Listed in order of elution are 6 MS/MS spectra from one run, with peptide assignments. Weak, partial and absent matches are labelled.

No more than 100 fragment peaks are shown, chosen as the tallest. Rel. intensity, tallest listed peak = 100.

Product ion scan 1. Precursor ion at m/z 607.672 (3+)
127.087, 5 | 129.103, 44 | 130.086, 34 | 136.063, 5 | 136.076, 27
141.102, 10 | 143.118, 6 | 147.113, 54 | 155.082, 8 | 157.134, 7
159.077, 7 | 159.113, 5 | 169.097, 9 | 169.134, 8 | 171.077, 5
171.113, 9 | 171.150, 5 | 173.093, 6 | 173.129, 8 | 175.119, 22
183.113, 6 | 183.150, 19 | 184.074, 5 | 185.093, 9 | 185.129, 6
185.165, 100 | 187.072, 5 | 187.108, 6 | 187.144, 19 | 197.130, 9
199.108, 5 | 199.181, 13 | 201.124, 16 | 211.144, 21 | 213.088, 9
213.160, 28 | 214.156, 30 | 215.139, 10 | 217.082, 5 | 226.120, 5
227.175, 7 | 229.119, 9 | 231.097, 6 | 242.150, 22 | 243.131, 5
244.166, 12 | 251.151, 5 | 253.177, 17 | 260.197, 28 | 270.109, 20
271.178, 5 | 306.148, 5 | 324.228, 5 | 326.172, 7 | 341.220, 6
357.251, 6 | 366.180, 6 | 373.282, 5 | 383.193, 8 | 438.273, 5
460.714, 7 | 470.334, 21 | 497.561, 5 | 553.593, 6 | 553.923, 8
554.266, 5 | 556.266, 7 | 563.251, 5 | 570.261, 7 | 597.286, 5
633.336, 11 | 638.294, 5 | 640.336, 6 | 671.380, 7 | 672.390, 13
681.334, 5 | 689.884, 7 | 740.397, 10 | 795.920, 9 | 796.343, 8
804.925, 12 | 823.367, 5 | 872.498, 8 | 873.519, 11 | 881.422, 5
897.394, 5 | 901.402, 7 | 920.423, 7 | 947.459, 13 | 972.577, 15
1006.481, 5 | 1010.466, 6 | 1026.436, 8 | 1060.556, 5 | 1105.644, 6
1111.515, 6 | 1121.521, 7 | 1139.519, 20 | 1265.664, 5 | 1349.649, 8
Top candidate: LVETLC(cam)AEH(cam)QIPLIK
Estimated confidence: 0.65
Could also be: LVETLC(cam)AE(cam)HQIPLIK, 0.05
The site of the modification is ambiguous.
Peak annotations under the best match:
129.10,y1-H2O
130.09,y1-NH3
147.11,y1
185.17,a2
187.14,y3 2+
213.16,b2
260.20,y2
324.23,IPL internal
373.28,y3
470.33,y4
633.34,y10 2+
689.88,y11 2+
740.40,y12 2+
795.92,y13-H2O 2+
804.93,y13 2+
1105.64,y9
1265.66,y10

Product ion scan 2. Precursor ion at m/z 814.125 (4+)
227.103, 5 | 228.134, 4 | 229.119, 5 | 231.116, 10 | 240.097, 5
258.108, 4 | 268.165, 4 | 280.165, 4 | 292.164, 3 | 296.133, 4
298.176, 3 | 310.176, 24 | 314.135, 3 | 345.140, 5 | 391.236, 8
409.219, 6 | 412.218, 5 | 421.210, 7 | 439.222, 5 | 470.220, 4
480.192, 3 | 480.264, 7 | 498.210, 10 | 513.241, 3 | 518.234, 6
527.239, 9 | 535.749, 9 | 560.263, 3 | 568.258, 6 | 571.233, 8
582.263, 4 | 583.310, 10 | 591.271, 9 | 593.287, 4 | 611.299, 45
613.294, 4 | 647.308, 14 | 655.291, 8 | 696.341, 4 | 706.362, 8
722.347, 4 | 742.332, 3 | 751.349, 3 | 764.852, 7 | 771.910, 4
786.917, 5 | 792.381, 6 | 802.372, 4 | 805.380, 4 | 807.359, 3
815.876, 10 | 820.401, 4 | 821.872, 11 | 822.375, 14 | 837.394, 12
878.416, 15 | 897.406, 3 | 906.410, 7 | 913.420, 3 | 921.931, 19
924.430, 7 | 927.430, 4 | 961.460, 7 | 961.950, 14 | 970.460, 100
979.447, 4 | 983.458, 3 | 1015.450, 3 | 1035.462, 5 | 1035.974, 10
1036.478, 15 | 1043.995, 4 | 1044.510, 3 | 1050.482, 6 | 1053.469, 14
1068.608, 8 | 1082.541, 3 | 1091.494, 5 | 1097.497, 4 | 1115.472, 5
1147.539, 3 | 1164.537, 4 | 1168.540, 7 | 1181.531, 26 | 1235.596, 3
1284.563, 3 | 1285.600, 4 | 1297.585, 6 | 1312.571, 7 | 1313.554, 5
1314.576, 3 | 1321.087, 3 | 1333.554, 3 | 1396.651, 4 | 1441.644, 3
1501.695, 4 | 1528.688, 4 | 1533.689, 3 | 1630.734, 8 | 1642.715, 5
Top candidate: MAASHLPESEQMPSLNSMEQRELSEEYK at M+2
Estimated confidence: 0.99
Peak annotations:
227.10,PE internal
228.13,LN internal
240.10,EQ-H2O internal
258.11,EQ internal
280.17,PSL-H2O internal
292.16,y2-H2O
298.18,PSL internal
310.18,y2
314.14,PES internal
345.14,SEQ internal
409.22,ASHL internal
412.22,PSLN internal
421.21,y3-H2O
439.22,y3
470.22,a5
498.21,b5
518.23,b10-H2O 2+
527.24,b10 2+
568.26,y4
571.23,PESEQ internal
582.26,b11-H2O 2+
591.27,b11 2+
593.29,b6-H2O
611.30,b6
647.31,y16 3+
655.29,y5
751.35,y6-NH3
764.85,y12 2+
805.38,b15 2+
821.87,y13 2+
822.38,y13 2+ isotope
837.39,b8
878.42,y14 2+
897.41,y7
906.41,b9-H2O
913.42,y15-NH3 2+
921.93,y15 2+
924.43,b9
961.46,y16-H2O 2+
961.95,y16-NH3 2+
970.46,y16 2+
1035.46,b10-H2O
1035.97,y17 2+
1036.48,y8-NH3
1053.47,b10
1091.49,y18-NH3 2+
1164.54,y19 2+
1181.53,b11
1312.57,b12
1321.09,y22 2+
1441.64,y11
1528.69,y12
1642.72,y13

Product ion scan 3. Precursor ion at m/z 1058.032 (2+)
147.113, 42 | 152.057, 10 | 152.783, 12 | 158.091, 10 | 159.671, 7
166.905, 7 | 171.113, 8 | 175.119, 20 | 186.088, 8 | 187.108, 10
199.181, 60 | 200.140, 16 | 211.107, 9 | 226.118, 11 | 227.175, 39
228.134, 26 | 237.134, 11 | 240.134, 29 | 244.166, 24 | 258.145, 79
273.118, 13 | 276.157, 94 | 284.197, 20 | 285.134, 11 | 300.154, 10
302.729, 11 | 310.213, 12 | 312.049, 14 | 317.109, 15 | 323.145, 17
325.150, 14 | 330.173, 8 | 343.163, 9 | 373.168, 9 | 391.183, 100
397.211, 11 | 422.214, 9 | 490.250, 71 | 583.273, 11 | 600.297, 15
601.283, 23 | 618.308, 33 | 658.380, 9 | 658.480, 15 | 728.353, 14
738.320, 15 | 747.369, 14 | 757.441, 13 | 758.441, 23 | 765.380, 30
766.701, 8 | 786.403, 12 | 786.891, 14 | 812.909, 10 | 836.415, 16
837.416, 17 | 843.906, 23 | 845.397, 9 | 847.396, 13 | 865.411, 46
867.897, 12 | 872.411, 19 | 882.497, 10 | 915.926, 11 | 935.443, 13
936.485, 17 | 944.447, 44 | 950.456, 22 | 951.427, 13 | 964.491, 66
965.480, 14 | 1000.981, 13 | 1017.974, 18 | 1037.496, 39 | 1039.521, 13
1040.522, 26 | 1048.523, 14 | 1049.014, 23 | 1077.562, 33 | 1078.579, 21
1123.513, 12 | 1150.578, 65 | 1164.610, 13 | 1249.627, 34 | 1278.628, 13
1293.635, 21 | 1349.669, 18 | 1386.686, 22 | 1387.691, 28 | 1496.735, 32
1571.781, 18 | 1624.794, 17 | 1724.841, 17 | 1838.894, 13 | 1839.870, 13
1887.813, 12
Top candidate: LLGSGN(deam)GQHVLSNAFQVDEK at M+1
Estimated confidence: 0.90
Peak annotations:
147.11,y1
158.09,GQ-CO internal
171.11,LG internal
186.09,GQ internal
199.18,a2
200.14,QV-CO internal
227.18,b2
228.13,QV internal
237.13,HV internal
258.15,y2-H2O
273.12,SNA internal
276.16,y2
284.20,b3
317.11,GSGN(deam) internal
323.15,GQH internal
343.16,QVD internal
373.17,y3-H2O
391.18,y3
422.21,GQHV internal
490.25,y4
583.27,b7-NH3
600.30,b7
601.28,y5-NH3
618.31,y5
728.35,b8
747.37,y6-H2O
765.38,y6
786.40,y14 2+
812.91,b16 2+
836.42,y7
837.42,a9
843.91,y15 2+
847.40,b9-H2O
865.41,b9
872.41,y16 2+
915.93,y17 2+
935.44,y18-H2O 2+
936.49,a10
944.45,y18 2+
950.46,y8
964.49,b10
1000.98,y19 2+
1037.50,y9
1048.52,p-H2O 2+
1049.01,p-NH3 2+
1077.56,b11
1150.58,y10
1164.61,b12
1249.63,y11
1278.63,b13
1349.67,b14
1386.69,y12
1387.69,y12 isotope
1496.74,b15
1571.78,y14
1624.79,b16
1838.89,b18

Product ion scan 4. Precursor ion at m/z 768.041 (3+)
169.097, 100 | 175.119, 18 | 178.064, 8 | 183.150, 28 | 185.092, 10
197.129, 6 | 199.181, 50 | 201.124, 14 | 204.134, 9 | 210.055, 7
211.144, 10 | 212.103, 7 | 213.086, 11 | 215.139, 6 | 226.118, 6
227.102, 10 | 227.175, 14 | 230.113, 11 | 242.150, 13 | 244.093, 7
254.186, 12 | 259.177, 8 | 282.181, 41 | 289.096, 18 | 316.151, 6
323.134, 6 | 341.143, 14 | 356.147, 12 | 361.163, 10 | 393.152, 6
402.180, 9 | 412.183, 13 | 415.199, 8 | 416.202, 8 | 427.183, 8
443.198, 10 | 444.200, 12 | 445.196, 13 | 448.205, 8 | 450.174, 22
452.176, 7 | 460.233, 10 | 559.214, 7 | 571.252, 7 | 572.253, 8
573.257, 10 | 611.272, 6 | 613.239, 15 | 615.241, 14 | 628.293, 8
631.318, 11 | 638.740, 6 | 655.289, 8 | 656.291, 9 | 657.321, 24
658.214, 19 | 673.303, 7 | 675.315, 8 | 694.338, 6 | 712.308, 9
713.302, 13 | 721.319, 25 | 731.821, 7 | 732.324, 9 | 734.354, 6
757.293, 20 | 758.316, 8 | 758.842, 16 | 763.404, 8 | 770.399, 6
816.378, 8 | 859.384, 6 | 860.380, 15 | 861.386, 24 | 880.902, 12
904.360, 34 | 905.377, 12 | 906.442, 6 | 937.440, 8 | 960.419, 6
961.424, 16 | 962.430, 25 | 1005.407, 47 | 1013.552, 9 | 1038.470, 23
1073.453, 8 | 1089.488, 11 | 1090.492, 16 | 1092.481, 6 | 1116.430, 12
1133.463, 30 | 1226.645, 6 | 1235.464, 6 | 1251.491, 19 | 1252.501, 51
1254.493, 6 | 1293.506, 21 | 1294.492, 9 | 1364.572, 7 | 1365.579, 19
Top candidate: unassigned

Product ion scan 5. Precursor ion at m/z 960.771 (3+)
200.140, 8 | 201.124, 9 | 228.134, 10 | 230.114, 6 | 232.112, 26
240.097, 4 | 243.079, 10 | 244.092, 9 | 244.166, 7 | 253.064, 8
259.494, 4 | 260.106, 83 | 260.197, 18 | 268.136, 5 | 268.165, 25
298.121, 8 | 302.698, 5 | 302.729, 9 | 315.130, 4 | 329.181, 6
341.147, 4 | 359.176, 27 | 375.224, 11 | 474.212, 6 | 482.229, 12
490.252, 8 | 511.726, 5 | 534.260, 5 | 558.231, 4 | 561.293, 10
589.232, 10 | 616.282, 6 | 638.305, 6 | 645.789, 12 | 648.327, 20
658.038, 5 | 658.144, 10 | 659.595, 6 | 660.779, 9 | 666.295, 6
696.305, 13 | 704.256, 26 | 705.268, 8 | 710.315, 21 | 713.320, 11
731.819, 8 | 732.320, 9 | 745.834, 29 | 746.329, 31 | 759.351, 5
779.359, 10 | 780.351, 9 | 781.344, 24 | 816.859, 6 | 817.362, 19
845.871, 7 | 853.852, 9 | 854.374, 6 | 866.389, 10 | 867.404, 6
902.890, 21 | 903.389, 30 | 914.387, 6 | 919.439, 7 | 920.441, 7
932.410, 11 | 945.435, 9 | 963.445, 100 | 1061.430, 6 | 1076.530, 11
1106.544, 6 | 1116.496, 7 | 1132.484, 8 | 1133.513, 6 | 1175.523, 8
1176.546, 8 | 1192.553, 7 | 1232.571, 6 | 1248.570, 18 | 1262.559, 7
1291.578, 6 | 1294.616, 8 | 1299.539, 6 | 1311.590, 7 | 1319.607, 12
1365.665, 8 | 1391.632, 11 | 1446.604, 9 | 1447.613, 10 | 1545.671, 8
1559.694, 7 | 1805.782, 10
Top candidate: VC(cam)VFGD(-h2o)QHHLDEAAAGDIPSMSADDLK
Estimated confidence: 0.55
Could also be: VC(cam)VFGDQHHLD(-h2o)EAAAGDIPSMSADDLK, 0.25
The site of the modification is ambiguous.
Peak annotations under the best match:
232.11,a2
244.09,AGD internal
260.11,b2
260.20,y2
315.13,AAGD internal
359.18,b3
375.22,y3
482.23,y9 2+
490.25,y4
561.29,y5
589.23,PSMSAD internal
616.28,y12-NH3 2+
645.79,b11 2+
648.33,y6
710.32,b12 2+
745.83,b13 2+
746.33,b13 2+ isotope
779.36,y7
781.34,b14 2+
816.86,b15 2+
866.39,y8
902.89,b17 2+
903.39,b17 2+ isotope
945.44,y9-H2O
963.45,y9
1076.53,y10
1175.52,b10
1248.57,y12
1319.61,y13

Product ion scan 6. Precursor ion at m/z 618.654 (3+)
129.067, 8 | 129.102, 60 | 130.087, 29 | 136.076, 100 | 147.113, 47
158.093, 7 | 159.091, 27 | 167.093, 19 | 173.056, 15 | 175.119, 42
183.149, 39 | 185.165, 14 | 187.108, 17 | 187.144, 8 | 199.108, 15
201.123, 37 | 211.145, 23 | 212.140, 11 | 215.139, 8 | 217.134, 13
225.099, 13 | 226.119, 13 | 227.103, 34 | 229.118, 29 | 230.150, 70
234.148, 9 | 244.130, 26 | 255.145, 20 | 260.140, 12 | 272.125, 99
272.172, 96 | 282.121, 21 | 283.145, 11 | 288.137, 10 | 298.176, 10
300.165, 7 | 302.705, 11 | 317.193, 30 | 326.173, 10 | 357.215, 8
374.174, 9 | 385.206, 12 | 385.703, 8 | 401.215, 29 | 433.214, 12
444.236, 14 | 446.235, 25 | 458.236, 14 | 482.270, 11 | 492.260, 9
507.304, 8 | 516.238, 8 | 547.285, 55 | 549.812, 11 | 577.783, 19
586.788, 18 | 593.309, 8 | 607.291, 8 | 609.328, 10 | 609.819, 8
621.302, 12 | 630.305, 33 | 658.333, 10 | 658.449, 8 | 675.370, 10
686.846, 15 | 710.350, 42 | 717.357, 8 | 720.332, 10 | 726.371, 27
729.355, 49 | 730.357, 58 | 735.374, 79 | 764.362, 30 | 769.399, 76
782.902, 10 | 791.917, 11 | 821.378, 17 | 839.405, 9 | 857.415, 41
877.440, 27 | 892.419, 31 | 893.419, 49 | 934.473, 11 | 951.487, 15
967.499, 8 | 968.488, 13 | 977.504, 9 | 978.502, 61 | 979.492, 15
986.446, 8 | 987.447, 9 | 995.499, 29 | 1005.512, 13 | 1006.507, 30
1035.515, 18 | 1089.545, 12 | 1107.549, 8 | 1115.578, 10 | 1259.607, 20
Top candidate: GDVLPLSH(cam)TITFDEPR
Estimated confidence: 0.70
Peak annotations:
158.09,y1-NH3
173.06,b2
175.12,y1
244.13,a3
255.15,y2-NH3
272.13,b3
272.17,y2
298.18,PLS internal
357.22,a4
374.17,y6-NH3 2+
385.21,b4
401.22,y3
492.26,PLSH(cam) internal
516.24,y4
577.78,y9-H2O 2+
586.79,y9 2+
593.31,PLSH(cam)T internal
621.30,y10-H2O 2+
630.31,y10 2+
686.85,y11 2+
726.37,y12-H2O 2+
735.37,y12 2+
764.36,y6
782.90,y13-H2O 2+
791.92,y13 2+
877.44,y7
977.50,b9
978.50,y8
1259.61,y10

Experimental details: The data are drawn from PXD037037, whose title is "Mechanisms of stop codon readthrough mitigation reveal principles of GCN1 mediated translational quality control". The study's record names Caenorhabditis elegans and Homo sapiens. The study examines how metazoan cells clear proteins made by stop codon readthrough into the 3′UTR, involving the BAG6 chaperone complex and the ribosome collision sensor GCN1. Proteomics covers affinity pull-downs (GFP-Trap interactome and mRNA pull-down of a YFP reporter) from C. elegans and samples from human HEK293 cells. The protease here was trypsin. The mass spectrometer used was Q Exactive HF, with HCD as the fragmentation method.